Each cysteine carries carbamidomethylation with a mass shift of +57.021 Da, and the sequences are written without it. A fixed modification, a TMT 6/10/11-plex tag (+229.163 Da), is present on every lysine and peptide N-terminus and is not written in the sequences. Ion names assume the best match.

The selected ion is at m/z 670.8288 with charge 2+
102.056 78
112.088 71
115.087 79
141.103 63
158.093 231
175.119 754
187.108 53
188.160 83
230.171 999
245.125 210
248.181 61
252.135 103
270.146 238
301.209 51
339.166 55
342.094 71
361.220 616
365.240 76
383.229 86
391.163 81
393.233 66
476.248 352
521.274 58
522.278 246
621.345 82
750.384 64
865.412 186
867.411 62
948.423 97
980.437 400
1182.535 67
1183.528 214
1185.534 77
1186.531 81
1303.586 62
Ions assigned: whole tag = 230.17; y1 = 175.12; y3 = 361.22; b6 = 980.44; y4 = 476.25; b2 = 522.28; y1-NH3 = 158.09; y2-NH3 = 245.13; b5 = 865.41; y8 = 948.42; b3 = 621.35; immonium E = 102.06; a1 = 365.24; immonium R-NH3 = 112.09; b1 = 393.23; b4 = 750.38; int(VS) = 187.11
Rank 1: YEVEDDVSR (prob. 99%)
Error: -2.1 ppm
Share of listed intensity explained: 74%
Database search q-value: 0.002
Protein: Chymotrypsin-like elastase family member 2A (Cela2a, P05208)
Species: Mus musculus
Termini: one end was not made by the enzyme

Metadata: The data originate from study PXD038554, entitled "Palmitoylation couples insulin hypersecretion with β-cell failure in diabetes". The sample under study is from Mus musculus. The peptides come from proteins digested with trypsin. Instrument: Q Exactive HF.